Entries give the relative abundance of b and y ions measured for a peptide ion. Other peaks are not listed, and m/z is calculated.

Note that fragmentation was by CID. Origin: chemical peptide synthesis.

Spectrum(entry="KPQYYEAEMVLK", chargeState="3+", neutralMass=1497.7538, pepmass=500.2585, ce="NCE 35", mz=np.array([147.113, 226.155, 245.657, 259.142, 260.197, 310.178, 340.674, 345.696, 354.214, 359.265, 405.195, 410.218, 440.714, 490.306, 491.749, 517.277, 570.755, 573.281, 619.348, 620.289, 637.310, 676.831, 680.340, 685.837, 690.385, 809.383, 819.428, 880.420, 982.491, 1009.463, 1140.503]), I=np.array([7, 8, 2, 1, 16, 5, 15, 52, 8, 15, 100, 10, 60, 59, 30, 24, 17, 8, 64, 50, 7, 49, 32, 2, 94, 37, 22, 7, 1, 3, 1]), ion=["y1", "b2", "y4++", "b4++", "y2", "y5++", "b5++", "y6++", "b3", "y3", "b6++", "y7++", "b7++", "y4", "y8++", "b4", "b9++", "y9++", "y5", "b10++", "y10++", "b11++", "b5", "y11++", "y6", "b6", "y7", "b7", "y8", "b8", "b9"])

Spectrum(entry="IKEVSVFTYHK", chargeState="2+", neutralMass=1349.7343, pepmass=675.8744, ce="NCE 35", mz=np.array([242.186, 279.168, 284.172, 348.179, 371.229, 402.237, 441.229, 447.235, 470.297, 534.292, 548.283, 555.285, 557.329, 602.822, 619.332, 656.398, 695.351, 794.420, 803.466, 881.452, 904.514, 980.520, 1067.577, 1109.563, 1204.636, 1237.658]), I=np.array([17, 1, 6, 1, 19, 2, 1, 10, 12, 1, 18, 12, 8, 23, 49, 20, 30, 17, 13, 66, 10, 47, 8, 100, 14, 1]), ion=["b2", "b5++", "y2", "y5++", "b3", "b7++", "y7++", "y3", "b4", "b9++", "y4", "y9++", "b5", "b10++", "y10++", "b6", "y5", "y6", "b7", "y7", "b8", "y8", "b9", "y9", "b10", "y10"])

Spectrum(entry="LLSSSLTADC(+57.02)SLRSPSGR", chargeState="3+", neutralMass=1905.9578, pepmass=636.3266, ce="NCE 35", mz=np.array([227.175, 232.140, 252.132, 314.207, 330.183, 386.725, 401.239, 416.225, 430.241, 488.271, 503.257, 510.256, 567.770, 601.356, 603.288, 653.812, 659.358, 702.403, 702.861, 710.354, 746.377, 753.870, 772.442, 773.440, 797.386, 838.420, 840.902, 859.474, 866.930, 888.467, 897.444, 1019.505, 1048.498, 1135.530, 1205.569, 1248.614]), I=np.array([5, 1, 1, 2, 1, 1, 1, 1, 1, 2, 2, 4, 6, 4, 6, 21, 1, 1, 1, 8, 1, 11, 1, 1, 12, 1, 100, 10, 1, 2, 5, 1, 1, 1, 1, 1]), ion=["b2", "y2", "y5++", "b3", "y6++", "y7++", "b4", "y4", "y8++", "b5", "y5", "y9++", "y10++", "b6", "y11++", "y12++", "y6", "b7", "b13++", "y13++", "b14++", "y14++", "y7", "b8", "y15++", "b16++", "y16++", "y8", "b17++", "b9", "y17++", "y9", "b10", "b11", "y11", "b12"])

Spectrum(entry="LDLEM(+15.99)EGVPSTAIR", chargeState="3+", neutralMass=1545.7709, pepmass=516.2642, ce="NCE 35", mz=np.array([175.119, 180.124, 229.118, 274.164, 288.203, 322.690, 342.202, 359.240, 372.224, 460.288, 465.256, 471.245, 547.320, 603.295, 618.280, 644.373, 659.837, 717.351, 743.441, 747.323, 800.462, 804.344, 903.413, 929.505, 1076.541, 1087.498]), I=np.array([2, 1, 3, 1, 3, 55, 7, 4, 1, 17, 6, 7, 5, 4, 6, 32, 6, 3, 2, 2, 1, 38, 100, 1, 1, 1]), ion=["y1", "y3++", "b2", "y5++", "y2", "y6++", "b3", "y3", "y7++", "y4", "y9++", "b4", "y5", "y11++", "b5", "y6", "y12++", "y13++", "y7", "b6", "y8", "b7", "b8", "y9", "y10", "b10"])

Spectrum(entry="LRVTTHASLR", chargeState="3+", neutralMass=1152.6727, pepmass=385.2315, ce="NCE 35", mz=np.array([135.600, 175.119, 185.134, 188.121, 270.192, 286.182, 288.203, 292.169, 342.693, 354.711, 369.261, 375.235, 390.230, 393.217, 433.746, 442.751, 446.272, 470.309, 520.802, 571.356, 583.331, 684.379, 708.415, 779.452, 785.426, 866.484, 884.495]), I=np.array([1, 18, 1, 1, 3, 1, 6, 31, 5, 54, 5, 93, 5, 1, 7, 5, 100, 6, 18, 31, 4, 1, 1, 1, 1, 1, 1]), ion=["b2++", "y1", "b3++", "y3++", "b2", "b5++", "y2", "y5++", "y6++", "b6++", "b3", "y3", "b7++", "y7++", "b8++", "y8++", "y4", "b4", "y9++", "b5", "y5", "y6", "b6", "b7", "y7", "b8", "y8"])

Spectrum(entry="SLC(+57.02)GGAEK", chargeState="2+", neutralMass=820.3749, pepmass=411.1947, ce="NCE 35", mz=np.array([147.113, 201.123, 231.121, 276.155, 311.137, 347.193, 361.154, 367.679, 404.214, 418.175, 461.235, 475.197, 546.234, 621.266, 675.277, 734.350]), I=np.array([1, 24, 1, 1, 18, 1, 6, 4, 2, 1, 23, 1, 1, 100, 2, 1]), ion=["y1", "b2", "y5++", "y2", "y6++", "y3", "b3", "y7++", "y4", "b4", "y5", "b5", "b6", "y6", "b7", "y7"])

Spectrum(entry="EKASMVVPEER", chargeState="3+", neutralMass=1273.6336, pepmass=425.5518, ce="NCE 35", mz=np.array([165.095, 175.119, 217.106, 258.145, 265.632, 274.131, 304.162, 315.166, 323.665, 329.182, 364.701, 373.199, 416.214, 430.221, 433.204, 473.737, 486.247, 530.257, 547.254, 550.768, 573.303, 629.325, 646.323, 728.394, 745.391, 842.444, 946.466]), I=np.array([1, 3, 1, 1, 87, 1, 1, 15, 6, 3, 15, 81, 37, 1, 1, 2, 1, 100, 1, 1, 5, 10, 15, 3, 21, 1, 1]), ion=["b3++", "y1", "y3++", "b2", "y4++", "b5++", "y2", "y5++", "b6++", "b3", "y6++", "b7++", "b4", "y7++", "y3", "y8++", "b9++", "y4", "b5", "b10++", "y10++", "y5", "b6", "y6", "b7", "b8", "y8"])